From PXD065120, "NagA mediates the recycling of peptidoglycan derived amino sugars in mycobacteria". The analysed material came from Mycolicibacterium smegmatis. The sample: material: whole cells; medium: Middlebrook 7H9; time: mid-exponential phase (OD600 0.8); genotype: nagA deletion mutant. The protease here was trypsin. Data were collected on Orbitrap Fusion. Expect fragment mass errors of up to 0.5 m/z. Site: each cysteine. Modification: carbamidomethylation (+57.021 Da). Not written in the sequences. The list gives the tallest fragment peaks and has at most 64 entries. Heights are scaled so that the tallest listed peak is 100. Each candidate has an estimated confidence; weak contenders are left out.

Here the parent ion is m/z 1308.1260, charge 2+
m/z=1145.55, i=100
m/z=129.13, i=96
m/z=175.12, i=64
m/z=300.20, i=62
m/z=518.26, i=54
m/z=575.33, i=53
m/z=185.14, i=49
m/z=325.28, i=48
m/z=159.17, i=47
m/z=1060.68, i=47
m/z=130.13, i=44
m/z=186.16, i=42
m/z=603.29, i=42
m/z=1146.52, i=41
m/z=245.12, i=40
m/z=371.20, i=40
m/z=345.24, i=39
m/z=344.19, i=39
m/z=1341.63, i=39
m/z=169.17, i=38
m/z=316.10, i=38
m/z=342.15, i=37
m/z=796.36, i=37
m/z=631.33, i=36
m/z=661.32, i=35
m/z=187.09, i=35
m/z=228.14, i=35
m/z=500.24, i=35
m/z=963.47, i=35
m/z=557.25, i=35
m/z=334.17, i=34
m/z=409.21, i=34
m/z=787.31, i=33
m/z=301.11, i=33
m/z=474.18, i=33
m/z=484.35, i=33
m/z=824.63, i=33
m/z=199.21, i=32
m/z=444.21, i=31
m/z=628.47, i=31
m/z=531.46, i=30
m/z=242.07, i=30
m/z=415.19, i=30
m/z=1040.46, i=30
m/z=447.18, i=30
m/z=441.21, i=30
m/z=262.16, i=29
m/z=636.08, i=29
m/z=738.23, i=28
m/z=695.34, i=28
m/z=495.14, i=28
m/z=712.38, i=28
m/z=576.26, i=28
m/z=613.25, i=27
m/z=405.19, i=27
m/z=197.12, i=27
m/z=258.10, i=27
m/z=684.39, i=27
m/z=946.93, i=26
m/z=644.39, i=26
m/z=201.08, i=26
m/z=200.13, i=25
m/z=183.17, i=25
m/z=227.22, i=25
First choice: AFGELIASGDPDTPVPTCPDWTLR (highly likely, 90%)
Mods: only the fixed ones
Chemical formula: C116H175N29O38S
Precursor mass error: +0.0 ppm
Share of listed intensity explained: 28%
Backbone bonds with an ion: 8 of 23
Species: Mycolicibacterium smegmatis
Residues whose order the peaks leave open: A1-E4, A7-T13, P14-V15, P16-C18, P19-D20, W21-L23
Annotation: 159.17 is W immonium | 175.12 is y1 | 201.08 is b2-H2O | 258.10 is b3-H2O | 405.19 is b4 | 500.24 is b5-H2O | 518.26 is b5 | 575.33 is y4 | 613.25 is b6-H2O | 631.33 is b6 | 684.39 is b7-H2O | 787.31 is y6 | 1040.46 is b11-H2O | 1145.55 is y9 | 1146.52 is y9+i | 1341.63 is y11